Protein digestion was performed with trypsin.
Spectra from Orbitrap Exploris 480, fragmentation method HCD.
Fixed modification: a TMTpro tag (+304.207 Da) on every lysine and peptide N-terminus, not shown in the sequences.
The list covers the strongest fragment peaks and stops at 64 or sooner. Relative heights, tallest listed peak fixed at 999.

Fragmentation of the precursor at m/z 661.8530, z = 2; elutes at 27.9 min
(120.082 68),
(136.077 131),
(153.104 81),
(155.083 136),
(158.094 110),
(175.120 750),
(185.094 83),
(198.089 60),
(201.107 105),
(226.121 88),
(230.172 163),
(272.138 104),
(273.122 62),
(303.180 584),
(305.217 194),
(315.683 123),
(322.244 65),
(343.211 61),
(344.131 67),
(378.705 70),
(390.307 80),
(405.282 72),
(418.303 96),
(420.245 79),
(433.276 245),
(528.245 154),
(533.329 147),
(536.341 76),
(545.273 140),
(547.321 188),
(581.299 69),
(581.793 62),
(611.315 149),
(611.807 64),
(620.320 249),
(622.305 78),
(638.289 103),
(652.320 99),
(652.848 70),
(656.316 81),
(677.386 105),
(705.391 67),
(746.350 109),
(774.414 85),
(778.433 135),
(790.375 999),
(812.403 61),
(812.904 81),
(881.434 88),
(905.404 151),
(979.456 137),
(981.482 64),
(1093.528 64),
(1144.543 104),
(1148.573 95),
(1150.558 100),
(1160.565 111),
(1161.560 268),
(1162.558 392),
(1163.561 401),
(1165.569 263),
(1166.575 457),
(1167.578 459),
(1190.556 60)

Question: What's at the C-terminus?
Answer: Arginine, symbol R.

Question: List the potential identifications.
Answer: IDGSTPSADR
Posterior probability: 99%

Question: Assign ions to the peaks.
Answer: 158.094 is y1-NH3; 175.120 is y1; 272.138 is y2-H2O; 273.122 is y2-NH3; 305.217 is tag ion; 390.307 is a1; 418.303 is b1; 528.245 is y5-NH3; 533.329 is b2; 545.273 is y5; 652.848 is p-H2O++; 677.386 is b4; 778.433 is b5; 790.375 is y8; 905.404 is y9

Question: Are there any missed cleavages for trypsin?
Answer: None present.